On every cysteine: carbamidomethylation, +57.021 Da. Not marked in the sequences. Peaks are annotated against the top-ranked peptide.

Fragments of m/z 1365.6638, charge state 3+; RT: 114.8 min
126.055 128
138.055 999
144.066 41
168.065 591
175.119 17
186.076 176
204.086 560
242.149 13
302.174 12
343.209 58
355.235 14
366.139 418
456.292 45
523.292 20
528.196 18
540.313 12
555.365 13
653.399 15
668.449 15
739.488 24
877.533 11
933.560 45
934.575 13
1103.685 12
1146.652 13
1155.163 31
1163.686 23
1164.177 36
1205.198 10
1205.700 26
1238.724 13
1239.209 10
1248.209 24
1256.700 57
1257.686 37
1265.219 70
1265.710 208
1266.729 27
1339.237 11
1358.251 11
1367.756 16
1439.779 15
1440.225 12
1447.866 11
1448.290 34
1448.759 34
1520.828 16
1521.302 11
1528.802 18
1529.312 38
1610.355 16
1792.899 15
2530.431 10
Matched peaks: HexNAc fragment oxonium 138.055, HexNAc fragment oxonium 144.066, HexNAc-2H2O oxonium 168.065, y1 175.119, HexNAc-H2O oxonium 186.076, HexNAc oxonium 204.086, b2 242.149, y3 343.209, b3 355.235, HexHexNAc oxonium 366.139, y4 456.292, b5-17 523.292, Hex2HexNAc oxonium 528.196, b5 540.313, y5 555.365, b6 653.399, y6 668.449, y7 739.488, y9 933.560, y11 1103.685, Y0(2+) 1163.686, Y1(2+) 1265.219, Y2+Fuc(2+) 1439.779, Y4(2+) 1528.802, Y4(2+) iso1 1529.312
Possible sequences:
1) QLINALQINNTAVGHALVLPAR carrying about 1769 Da of N-glycan of unsettled composition [90%]
Measured neutral mass: 4093.970 Da

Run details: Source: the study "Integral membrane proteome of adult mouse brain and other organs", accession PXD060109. The sample was prepared from Mus musculus. The sample: genotype: wild type; material: bladder; extract: integral membrane fraction (carbonate-extracted); time: adult. Protease used: trypsin.